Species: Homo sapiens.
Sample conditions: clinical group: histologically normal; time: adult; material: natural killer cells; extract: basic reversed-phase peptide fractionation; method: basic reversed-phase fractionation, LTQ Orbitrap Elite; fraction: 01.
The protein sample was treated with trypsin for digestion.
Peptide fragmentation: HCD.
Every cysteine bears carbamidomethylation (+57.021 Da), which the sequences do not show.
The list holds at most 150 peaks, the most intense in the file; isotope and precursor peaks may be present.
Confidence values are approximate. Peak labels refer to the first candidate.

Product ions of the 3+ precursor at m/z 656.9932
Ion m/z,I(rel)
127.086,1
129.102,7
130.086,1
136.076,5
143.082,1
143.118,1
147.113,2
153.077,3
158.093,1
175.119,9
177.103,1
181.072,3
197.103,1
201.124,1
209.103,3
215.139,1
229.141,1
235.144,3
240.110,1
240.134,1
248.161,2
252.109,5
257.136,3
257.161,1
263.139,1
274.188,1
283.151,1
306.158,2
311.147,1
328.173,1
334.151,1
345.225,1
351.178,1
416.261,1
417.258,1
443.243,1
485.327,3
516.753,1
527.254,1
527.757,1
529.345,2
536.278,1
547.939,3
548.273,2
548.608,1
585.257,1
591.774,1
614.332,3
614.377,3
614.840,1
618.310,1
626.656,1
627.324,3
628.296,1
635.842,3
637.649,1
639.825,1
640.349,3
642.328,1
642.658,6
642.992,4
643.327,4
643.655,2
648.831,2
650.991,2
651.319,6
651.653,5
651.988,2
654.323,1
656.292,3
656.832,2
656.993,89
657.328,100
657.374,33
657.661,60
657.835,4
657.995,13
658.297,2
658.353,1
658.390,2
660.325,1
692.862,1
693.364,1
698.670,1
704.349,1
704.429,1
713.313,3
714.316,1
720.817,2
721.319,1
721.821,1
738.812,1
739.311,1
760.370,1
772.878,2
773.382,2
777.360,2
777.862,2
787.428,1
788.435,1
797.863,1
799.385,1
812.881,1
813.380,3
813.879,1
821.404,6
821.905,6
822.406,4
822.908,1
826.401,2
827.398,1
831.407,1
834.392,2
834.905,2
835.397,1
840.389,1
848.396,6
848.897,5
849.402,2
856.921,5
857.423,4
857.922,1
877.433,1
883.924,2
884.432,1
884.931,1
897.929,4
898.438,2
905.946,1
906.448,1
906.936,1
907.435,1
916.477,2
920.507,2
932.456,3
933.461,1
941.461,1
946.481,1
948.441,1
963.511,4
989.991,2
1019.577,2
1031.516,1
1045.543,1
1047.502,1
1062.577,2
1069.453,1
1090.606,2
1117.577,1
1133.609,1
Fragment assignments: {"175.12": "y1", "274.19": "y2", "345.23": "y3", "416.26": "y4", "529.35": "y5", "787.43": "y7", "916.48": "y8", "692.86": "y13++", "772.88": "y14++", "821.40": "y15++", "547.94": "y15+++", "856.92": "y16++", "257.14": "b2", "328.17": "b3", "585.26": "b5", "713.31": "b7", "527.25": "b10++", "591.77": "b11++", "720.82": "b13++", "777.36": "b14++", "812.88": "b15++", "848.40": "b16++", "897.93": "b17++", "158.09": "y1-NH3", "257.16": "y2-NH3", "648.83": "y12-NH3++", "240.11": "b2-NH3", "311.15": "b3-NH3", "229.14": "a2", "650.99": "p-H2O+++", "651.32": "p-NH3+++", "656.99": "p+++", "527.76": "b10++ M+1", "548.27": "y15+++ M+1", "548.61": "y15+++ M+2", "651.65": "p-NH3+++ M+1", "651.99": "p-NH3+++ M+2", "657.33": "p+++ M+1", "657.66": "p+++ M+2", "658.00": "p+++ M+3", "693.36": "y13++ M+1", "714.32": "b7 M+1", "721.32": "b13++ M+1", "721.82": "b13++ M+2", "773.38": "y14++ M+1", "777.86": "b14++ M+1", "821.91": "y15++ M+1", "822.41": "y15++ M+2", "822.91": "y15++ M+3", "848.90": "b16++ M+1", "849.40": "b16++ M+2", "857.42": "y16++ M+1", "857.92": "y16++ M+2", "898.44": "b17++ M+1"}
Rank 1: [+43.0058]-GRAPCAGPSREEELAAVR 99%
Mods: carbamylation on the N-terminus
Calculated mass: 1967.9596 Da
Precursor mass error: -0.9 ppm
Explained intensity: 66%
Protein's organism: Homo sapiens
Measured neutral mass: 1967.958 Da